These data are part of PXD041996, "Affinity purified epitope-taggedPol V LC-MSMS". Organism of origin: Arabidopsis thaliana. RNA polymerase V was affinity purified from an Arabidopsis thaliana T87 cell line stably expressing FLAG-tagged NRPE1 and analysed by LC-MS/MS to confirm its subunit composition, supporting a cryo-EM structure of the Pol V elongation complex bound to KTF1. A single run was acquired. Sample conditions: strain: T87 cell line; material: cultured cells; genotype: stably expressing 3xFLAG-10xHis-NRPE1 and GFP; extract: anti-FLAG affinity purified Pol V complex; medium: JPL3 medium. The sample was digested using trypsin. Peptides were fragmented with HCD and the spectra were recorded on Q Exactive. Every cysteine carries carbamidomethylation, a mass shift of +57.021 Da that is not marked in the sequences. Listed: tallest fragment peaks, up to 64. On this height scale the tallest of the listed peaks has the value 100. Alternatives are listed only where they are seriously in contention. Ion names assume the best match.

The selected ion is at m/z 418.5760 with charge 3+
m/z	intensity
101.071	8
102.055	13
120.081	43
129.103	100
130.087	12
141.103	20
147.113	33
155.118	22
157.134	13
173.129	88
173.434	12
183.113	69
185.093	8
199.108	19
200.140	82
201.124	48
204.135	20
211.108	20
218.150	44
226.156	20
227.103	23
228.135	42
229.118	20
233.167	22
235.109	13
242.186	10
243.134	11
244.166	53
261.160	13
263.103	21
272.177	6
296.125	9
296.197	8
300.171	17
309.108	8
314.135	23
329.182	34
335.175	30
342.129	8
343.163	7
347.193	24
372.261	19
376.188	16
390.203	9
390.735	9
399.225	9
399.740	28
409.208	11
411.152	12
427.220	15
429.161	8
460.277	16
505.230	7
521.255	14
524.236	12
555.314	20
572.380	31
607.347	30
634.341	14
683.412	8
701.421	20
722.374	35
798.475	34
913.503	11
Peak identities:
  102.055 E immonium
  129.103 y1-18
  130.087 y1-17
  147.113 y1
  200.140 a2
  211.108 b2-17
  226.156 y2-18
  228.135 b2
  244.166 y2
  296.125 int. PES-18
  314.135 int. PES
  342.129 int. DPE
  343.163 int. NID
  372.261 y3
  390.735 y7-18^2+
  399.740 y7^2+
  427.220 int. PESL
  429.161 int. DPES
  555.314 int. PESLK
  572.380 y5
  683.412 y6-18
  701.421 y6
  798.475 y7
  913.503 y8
Plausible peptides:
- INIDPESLKPK (confidence 0.99)
Mods: none
Elemental formula: C56H96N14O18
Theoretical neutral mass: 1252.7027 Da
Mass error: +2.8 ppm
Intensity explained: 42%
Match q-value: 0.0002
Precursor neutral mass: 1252.706 Da